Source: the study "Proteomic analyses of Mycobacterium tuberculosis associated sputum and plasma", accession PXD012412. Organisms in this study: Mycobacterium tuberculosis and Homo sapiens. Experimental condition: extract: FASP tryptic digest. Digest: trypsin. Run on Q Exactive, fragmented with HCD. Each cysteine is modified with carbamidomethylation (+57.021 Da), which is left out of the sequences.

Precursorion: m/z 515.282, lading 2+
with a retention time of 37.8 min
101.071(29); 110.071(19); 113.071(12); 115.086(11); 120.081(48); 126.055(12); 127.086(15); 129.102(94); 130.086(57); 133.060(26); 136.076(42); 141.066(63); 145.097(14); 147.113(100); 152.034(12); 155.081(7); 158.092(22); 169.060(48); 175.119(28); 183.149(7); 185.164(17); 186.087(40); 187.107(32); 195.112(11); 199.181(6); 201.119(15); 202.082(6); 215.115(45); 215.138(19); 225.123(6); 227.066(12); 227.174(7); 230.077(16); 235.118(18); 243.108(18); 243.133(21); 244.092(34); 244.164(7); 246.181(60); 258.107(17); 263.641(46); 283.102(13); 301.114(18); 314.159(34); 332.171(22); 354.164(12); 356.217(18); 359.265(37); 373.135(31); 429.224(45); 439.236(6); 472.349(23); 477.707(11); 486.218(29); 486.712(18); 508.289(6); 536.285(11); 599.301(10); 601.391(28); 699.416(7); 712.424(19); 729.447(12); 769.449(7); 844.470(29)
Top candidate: ANDQELLVK
Confidence: 99%
PTMs: none
Elemental formula: C44H76N12O16
Explained intensity: 45%
Bonds covered: 7 of 8
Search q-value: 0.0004
Protein: BPI fold-containing family B member 1 (BPIFB1, Q8TDL5)
Protein positions: 103-111
Observed mass: 1028.549 Da
Order taken from the database: A1-N2
Peak identities: 147.113 y(1) | 246.181 y(2) | 359.265 y(3) | 472.349 y(4) | 601.391 y(5) | 729.447 y(6) | 844.470 y(7) | 186.087 b(2) | 301.114 b(3) | 129.102 y(1)-18 | 130.086 y(1)-17 | 712.424 y(6)-17 | 356.217 y(6)-18^2 | 169.060 b(2)-17 | 283.102 b(3)-18 | 158.092 a(2) | 373.135 internal DQE | 486.218 internal DQEL | 101.071 Q immonium